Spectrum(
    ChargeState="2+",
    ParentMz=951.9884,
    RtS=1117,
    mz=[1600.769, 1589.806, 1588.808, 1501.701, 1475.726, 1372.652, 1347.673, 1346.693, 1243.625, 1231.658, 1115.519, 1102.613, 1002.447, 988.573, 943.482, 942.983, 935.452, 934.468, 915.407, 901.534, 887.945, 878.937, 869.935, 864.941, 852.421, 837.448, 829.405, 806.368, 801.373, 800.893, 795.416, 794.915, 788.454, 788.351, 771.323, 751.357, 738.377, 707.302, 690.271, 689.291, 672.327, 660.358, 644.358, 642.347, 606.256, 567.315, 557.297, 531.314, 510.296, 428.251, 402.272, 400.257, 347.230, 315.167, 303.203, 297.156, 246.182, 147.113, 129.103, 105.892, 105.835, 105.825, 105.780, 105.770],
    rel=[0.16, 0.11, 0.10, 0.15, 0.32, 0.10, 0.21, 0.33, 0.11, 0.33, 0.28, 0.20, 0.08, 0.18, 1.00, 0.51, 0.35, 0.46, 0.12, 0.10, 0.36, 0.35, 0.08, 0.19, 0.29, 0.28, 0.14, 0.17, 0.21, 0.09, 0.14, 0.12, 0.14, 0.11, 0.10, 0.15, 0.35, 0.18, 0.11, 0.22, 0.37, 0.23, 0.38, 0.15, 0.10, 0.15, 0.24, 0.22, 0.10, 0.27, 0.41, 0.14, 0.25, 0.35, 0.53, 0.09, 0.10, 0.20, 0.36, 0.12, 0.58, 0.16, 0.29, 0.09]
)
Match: KADIEDENSLKEEVGVK
Match confidence: almost certain, 99%
Modifications: none; Molecular formula: C80H135N21O32; Error: +2.1 ppm; Backbone bonds with an ion: 16 of 16; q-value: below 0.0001; Protein match: Conserved hypothetical archaeal protein (MMP0177, Q6M0U1); Protein positions: 47-63; Measured neutral mass: 1901.962 Da
Peaks accounted for: 129.103 [y1-H2O]; 147.113 [y1]; 246.182 [y2]; 297.156 [b3-H2O]; 303.203 [y3]; 315.167 [b3]; 400.257 [a4]; 402.272 [y4]; 428.251 [b4]; 531.314 [y5]; 557.297 [b5]; 642.347 [y6-H2O]; 660.358 [y6]; 672.327 [b6]; 738.377 [y13 2+]; 751.357 [b13 2+]; 788.454 [y7]; 794.915 [y14 2+]; 795.416 [y14 2+ isotope]; 800.893 [b14 2+]; 801.373 [b7]; 829.405 [b15 2+]; 852.421 [y15 2+]; 869.935 [b16-H2O 2+]; 878.937 [b16 2+]; 887.945 [y16 2+]; 901.534 [y8]; 915.407 [b8]; 942.983 [parent-H2O 2+]; 943.482 [parent-NH3 2+]; 988.573 [y9]; 1002.447 [b9]; 1102.613 [y10]; 1115.519 [b10]; 1231.658 [y11]; 1243.625 [b11]; 1346.693 [y12]; 1372.652 [b12]; 1475.726 [y13]; 1501.701 [b13]; 1588.808 [y14]; 1589.806 [y14 isotope]; 1600.769 [b14]

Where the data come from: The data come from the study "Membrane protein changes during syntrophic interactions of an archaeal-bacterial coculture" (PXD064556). Species in the dataset: Nitratidesulfovibrio vulgaris str. Hildenborough and Methanococcus maripaludis S2. Proteolytic enzyme: trypsin. Precursors were fragmented using HCD; instrument: Orbitrap Exploris 480.